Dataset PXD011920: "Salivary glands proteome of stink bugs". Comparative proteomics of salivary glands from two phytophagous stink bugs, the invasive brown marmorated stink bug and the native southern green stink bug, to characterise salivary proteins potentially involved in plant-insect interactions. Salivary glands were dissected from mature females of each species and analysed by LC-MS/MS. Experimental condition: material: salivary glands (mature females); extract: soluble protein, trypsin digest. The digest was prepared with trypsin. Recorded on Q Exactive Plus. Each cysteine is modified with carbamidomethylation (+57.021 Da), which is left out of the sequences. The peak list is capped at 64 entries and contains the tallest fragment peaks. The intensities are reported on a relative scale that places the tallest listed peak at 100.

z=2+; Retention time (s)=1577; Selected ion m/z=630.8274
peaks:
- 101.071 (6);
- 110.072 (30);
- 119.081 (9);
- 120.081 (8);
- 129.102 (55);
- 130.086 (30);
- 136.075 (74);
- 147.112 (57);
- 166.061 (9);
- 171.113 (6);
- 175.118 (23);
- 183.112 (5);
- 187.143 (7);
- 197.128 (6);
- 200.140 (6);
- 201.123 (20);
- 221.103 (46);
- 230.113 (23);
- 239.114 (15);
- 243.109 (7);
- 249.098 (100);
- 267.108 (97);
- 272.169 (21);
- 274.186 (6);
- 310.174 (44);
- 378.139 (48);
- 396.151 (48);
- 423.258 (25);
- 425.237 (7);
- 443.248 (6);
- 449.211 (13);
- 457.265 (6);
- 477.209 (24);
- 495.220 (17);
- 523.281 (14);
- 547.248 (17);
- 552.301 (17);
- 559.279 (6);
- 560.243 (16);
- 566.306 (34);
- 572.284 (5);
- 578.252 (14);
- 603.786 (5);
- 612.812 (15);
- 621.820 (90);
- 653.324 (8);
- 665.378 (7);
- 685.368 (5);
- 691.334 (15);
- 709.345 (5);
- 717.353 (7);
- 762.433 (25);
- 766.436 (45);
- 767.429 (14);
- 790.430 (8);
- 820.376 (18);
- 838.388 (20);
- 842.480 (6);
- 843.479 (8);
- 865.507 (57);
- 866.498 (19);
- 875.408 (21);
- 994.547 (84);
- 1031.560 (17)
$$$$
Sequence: EHEVTIELYK
Conf.: 0.99
Modifications: none | Formula: C57H89N13O19 | Monoisotopic mass: 1259.6398 Da | Cleavages seen: 9 of 9 | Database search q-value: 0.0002 | Stretches of unproven order: none
Ion assignments:
| m/z | ion |
|---|---|
| 110.072 | imm(H) |
| 129.102 | y1-18 |
| 130.086 | y1-17 |
| 136.075 | imm(Y) |
| 147.112 | y1 |
| 183.112 | internal VT-18 |
| 201.123 | internal VT |
| 239.114 | a2 |
| 249.098 | b2-18 |
| 267.108 | b2 |
| 310.174 | y2 |
| 378.139 | b3-18 |
| 396.151 | b3 |
| 423.258 | y3 |
| 443.248 | internal EVTI |
| 457.265 | internal TIEL |
| 477.209 | b4-18 |
| 495.220 | b4 |
| 552.301 | y4 |
| 566.306 | y9^2 |
| 578.252 | b5-18 |
| 621.820 | parent-18^2 |
| 665.378 | y5 |
| 691.334 | b6-18 |
| 709.345 | b6 |
| 766.436 | y6 |
| 820.376 | b7-18 |
| 838.388 | b7 |
| 865.507 | y7 |
| 994.547 | y8 |